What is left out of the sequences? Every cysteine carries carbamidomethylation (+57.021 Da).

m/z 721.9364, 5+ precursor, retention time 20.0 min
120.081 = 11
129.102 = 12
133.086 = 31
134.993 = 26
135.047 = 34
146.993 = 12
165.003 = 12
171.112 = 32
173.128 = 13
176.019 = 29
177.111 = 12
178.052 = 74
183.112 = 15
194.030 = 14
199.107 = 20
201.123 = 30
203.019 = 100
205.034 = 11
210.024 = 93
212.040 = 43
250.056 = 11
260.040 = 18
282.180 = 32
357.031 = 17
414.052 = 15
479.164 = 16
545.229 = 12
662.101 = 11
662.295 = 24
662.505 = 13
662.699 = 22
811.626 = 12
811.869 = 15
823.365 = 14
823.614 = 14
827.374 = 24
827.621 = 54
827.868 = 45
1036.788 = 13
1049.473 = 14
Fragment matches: y_25+++ = 1036.788, y_27^5 = 662.101, b_2+ = 201.123, y_1-H2O+ = 129.102, b_2-H2O+ = 183.112, b_3-H2O+ = 282.180, a_2+ = 173.128, imm F = 120.081
Top hit: LSVPTSEW[Dioxidation]QRGDVFTCSVM[Oxidation]HEALHNHYTQK (confidence 0.25)
Neutral mass: 3604.646 Da

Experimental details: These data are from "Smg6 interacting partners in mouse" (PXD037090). Sample organism: Mus musculus. Sample conditions: material: testis lysate; treatment: control immunoprecipitation with rabbit IgG. Protein digestion was performed with trypsin. Acquired on LTQ Orbitrap Elite with HCD.